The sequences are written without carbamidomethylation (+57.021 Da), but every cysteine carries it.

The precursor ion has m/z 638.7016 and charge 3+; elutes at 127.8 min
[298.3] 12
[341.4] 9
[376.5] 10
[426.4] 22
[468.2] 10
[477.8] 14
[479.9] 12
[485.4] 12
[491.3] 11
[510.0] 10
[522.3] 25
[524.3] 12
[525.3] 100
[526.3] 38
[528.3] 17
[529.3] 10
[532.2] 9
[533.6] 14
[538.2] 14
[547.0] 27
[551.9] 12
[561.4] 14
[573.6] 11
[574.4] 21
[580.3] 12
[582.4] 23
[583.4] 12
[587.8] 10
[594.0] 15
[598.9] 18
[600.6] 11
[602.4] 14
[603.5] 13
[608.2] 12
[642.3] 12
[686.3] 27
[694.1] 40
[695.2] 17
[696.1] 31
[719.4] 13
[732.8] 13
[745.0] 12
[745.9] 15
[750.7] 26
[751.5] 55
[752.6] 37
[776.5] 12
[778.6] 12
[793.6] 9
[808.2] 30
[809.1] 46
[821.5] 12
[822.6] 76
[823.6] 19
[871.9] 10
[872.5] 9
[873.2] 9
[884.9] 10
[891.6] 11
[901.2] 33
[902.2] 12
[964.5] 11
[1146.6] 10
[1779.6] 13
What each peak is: y2 (298.3); y3 (426.4); y4 (525.3); y6 (751.5); y6^2 (376.5); y7 (822.6); y11^2 (694.1); y12^2 (750.7); y13^2 (808.2); y14^2 (872.5); y15^2 (901.2); b5 (528.3); b6 (642.3); b7 (778.6); b8 (964.5); b9^2 (547.0); b13^2 (745.0); b14^2 (809.1); b10-H2O^2 (573.6); b10^2 or y14^3 (582.4); y4+i (526.3); y7+i (823.6)
Peptide call: LGEDLNK[+8.0142]WQALLVQIR[+10.0083]
Est. probability: 99%
Also possible: none close
Mods: a heavy SILAC label on K7 and a heavy SILAC label on R16
Chemical formula: C74[13C]12H142N18[15N]6O24
Bond coverage: 13 of 15
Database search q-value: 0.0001
Organism: Homo sapiens
Observed mass: 1913.083 Da

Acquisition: The specimen is from Homo sapiens. Sample conditions: strain: RPE-1; material: cell lysate; extract: GFP nanotrap immunoprecipitation; silac channels: GFP (light), GFP-SNX3 (medium), GFP-SNX12 (heavy). Protein digestion was performed with trypsin. The fragmentation method was CID, and the measurements were made on LTQ Orbitrap Velos. Fragment m/z values are accurate only to about 0.5.